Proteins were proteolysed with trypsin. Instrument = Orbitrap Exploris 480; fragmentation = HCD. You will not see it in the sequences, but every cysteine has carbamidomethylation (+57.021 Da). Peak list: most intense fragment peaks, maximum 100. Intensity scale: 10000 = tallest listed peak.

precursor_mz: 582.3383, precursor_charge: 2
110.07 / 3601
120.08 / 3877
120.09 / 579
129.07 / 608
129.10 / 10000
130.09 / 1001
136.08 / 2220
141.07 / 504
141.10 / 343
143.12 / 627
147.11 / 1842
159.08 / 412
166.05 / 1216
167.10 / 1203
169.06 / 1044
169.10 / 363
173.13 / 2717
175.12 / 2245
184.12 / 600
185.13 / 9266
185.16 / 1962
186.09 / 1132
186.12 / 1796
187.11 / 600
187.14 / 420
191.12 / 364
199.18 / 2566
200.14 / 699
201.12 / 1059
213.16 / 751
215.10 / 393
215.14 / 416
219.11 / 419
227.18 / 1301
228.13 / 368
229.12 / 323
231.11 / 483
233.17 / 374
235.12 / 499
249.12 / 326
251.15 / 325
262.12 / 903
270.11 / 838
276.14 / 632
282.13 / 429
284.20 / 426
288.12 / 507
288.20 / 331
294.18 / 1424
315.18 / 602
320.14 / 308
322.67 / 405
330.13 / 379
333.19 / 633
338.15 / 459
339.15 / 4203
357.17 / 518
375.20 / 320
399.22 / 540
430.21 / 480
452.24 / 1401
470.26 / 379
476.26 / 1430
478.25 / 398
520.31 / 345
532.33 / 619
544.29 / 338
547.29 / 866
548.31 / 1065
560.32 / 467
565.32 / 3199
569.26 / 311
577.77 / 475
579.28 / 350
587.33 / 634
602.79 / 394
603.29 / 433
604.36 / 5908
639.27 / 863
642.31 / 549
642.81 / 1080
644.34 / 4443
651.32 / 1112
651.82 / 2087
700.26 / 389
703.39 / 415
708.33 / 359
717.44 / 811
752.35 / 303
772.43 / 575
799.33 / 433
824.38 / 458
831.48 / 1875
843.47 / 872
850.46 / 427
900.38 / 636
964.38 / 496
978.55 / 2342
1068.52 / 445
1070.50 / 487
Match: GKFNIPGFRK - 0.99
Molecular formula: C55H86N16O12 | Theoretical neutral mass: 1162.6611 Da | Explained intensity: 29% | Bond coverage: 5 of 9 | Measured neutral mass: 1162.662 Da | Order not fixed by the main ion series: G1-K2, P6-R9
Peak assignments: y1 at 147.11, y5 at 604.36, y6 at 717.44, y7 at 831.48, y8 at 978.55, b2 at 186.12, b3 at 333.19, b5 at 560.32, y1-H2O at 129.10, y1-NH3 at 130.09, y5-NH3 at 587.33, b2-NH3 at 169.10, b3-H2O at 315.18, b4-NH3 at 430.21, a5 at 532.33, FNI internal at 375.20, F immonium at 120.08